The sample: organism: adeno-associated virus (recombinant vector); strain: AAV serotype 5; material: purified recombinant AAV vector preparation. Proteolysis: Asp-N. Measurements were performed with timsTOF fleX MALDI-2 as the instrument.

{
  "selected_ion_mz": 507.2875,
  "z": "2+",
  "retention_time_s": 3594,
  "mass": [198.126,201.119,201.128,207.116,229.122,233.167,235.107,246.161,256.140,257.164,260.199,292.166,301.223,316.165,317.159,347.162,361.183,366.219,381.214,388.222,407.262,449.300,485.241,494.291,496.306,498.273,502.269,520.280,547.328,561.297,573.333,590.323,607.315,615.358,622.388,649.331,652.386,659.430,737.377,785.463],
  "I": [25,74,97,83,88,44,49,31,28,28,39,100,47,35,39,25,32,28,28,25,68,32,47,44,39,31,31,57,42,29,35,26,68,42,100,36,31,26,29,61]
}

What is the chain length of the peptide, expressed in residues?
Residues: 8.

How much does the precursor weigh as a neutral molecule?
1012.560 Da. Working: subtract the proton mass 1.00728 from the m/z, then multiply by 2.

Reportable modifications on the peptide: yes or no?
Modifications to report: none.

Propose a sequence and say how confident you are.
DLYKSFIK, probability 0.99

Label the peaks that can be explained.
y5 at 622.388 | a2 at 201.128 | b2 at 229.122 | y3 at 407.262 | b5 at 607.315 | y6 at 785.463 | b4 at 520.280 | y4 at 494.291 | y2 at 260.199 | precursor-H2O²⁺ at 498.273 | b4-H2O at 502.269

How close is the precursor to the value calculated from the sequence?
Theoretical m/z 507.2869; mass error +1.1 ppm.

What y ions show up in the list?
y2, y3, y4, y5 and y6.